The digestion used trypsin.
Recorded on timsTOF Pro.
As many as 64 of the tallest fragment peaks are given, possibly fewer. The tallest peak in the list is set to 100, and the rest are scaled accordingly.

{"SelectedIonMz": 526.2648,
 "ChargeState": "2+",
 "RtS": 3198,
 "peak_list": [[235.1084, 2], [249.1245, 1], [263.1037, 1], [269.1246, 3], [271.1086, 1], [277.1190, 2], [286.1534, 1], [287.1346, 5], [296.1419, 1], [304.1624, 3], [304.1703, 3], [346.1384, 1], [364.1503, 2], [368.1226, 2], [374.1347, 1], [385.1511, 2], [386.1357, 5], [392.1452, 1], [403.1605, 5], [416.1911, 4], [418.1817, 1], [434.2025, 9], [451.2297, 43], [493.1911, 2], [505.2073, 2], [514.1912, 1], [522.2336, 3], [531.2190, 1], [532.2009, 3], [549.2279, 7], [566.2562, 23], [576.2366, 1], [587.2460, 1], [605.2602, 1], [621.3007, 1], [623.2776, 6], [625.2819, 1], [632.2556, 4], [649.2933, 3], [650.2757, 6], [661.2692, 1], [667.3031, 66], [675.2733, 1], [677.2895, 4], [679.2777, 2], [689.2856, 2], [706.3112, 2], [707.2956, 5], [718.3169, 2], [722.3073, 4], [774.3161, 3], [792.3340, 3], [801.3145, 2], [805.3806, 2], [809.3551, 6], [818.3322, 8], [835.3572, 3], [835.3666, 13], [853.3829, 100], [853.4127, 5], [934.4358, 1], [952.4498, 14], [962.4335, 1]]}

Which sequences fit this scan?
  VVWTDFER, 99%

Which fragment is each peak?
853.3829 -> y6, 667.3031 -> y5, 451.2297 -> y3, 566.2562 -> y4, 952.4498 -> y7, 835.3666 -> y6-H2O, 434.2025 -> y3-NH3, 549.2279 -> y4-NH3, 650.2757 -> y5-NH3, 403.1605 -> WTD internal, 287.1346 -> y2-NH3, 649.2933 -> y5-H2O, 304.1624 -> y2, 364.1503 -> TDF internal, 493.1911 -> TDFE internal, 385.1511 -> WTD-H2O internal, 277.1190 -> FE internal, 235.1084 -> DF-CO internal, 934.4358 -> y7-H2O, 263.1037 -> DF internal, 286.1534 -> y2-H2O, 249.1245 -> FE-CO internal, 374.1347 -> DFE-H2O internal, 392.1452 -> DFE internal, 346.1384 -> TDF-H2O internal

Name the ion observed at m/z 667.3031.
Ion: y5. m/z: 667.3031. Corresponds to the last 5 residues (TDFER), charge 1+.

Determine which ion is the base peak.
The signal at m/z 853.3829 is annotated y6: the last 6 residues (WTDFER), charge 1+.

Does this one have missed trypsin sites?
The peptide contains none.